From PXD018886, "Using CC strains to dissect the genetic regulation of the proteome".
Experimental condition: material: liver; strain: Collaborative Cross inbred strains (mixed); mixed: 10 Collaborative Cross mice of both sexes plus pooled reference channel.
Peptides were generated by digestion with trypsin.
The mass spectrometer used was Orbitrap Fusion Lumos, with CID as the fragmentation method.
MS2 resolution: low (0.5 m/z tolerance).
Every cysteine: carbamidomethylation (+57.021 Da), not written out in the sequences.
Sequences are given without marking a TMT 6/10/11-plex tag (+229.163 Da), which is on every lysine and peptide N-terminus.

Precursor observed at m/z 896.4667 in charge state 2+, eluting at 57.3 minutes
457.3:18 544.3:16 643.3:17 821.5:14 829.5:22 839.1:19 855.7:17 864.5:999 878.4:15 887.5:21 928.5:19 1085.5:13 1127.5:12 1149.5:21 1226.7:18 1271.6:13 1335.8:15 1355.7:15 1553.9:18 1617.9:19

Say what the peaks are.
457.3 is b3, 544.3 is b4, 829.5 is b6, 864.5 is y7, 887.5 is precursor-H2O^2, 1149.5 is y9, 1226.7 is b10, 1355.7 is b11

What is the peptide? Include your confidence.
AGVSVWVQAVEM[Oxidation]DR - 0.99

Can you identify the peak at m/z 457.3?
Identity of m/z 457.3: b3 - the first 3 residues (AGV), charge 1+.